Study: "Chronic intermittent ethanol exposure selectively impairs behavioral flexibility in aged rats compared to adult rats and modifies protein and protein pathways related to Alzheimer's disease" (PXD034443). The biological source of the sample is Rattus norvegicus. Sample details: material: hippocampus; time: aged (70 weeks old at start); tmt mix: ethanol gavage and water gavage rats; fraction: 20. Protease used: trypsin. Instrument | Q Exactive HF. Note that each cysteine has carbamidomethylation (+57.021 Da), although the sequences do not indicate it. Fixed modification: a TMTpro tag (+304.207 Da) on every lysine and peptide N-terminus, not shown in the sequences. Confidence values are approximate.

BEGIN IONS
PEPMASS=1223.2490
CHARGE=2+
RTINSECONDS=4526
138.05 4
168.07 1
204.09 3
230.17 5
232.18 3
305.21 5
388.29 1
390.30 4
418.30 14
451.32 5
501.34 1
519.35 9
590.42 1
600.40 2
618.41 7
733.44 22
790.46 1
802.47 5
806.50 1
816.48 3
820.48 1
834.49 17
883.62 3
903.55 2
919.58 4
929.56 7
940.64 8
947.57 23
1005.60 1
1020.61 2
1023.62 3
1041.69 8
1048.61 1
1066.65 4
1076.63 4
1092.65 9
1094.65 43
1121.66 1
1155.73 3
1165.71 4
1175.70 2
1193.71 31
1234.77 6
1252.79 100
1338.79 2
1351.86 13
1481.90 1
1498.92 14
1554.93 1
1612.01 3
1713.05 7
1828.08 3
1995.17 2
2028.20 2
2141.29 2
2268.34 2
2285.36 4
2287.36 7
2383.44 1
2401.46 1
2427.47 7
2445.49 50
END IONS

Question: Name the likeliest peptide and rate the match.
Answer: LTVDTIFVPNTGKK (prob. 0.99)

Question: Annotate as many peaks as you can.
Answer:
ion	m/z
y1	451.32
y2	883.62
y3	940.64
y4	1041.69
y5	1155.73
y6	1252.79
y7	1351.86
y8	1498.92
y9	1612.01
y10	1713.05
y11	1828.08
y13	2028.20
b1	418.30
b2	519.35
b3	618.41
b4	733.44
b5	834.49
b6	947.57
b7	1094.65
b8	1193.71
b13	1995.17
y6-H2O	1234.77
y8-NH3	1481.90
y13-H2O^2	1005.60
b2-H2O	501.34
b3-H2O	600.40
b5-H2O	816.48
b6-H2O	929.56
b7-H2O	1076.63
b8-H2O	1175.70
a1	390.30
a3	590.42
a5	806.50
a6	919.58
a7	1066.65
a8	1165.71
p	2445.49
int PNTGK	802.47
whole tag	305.21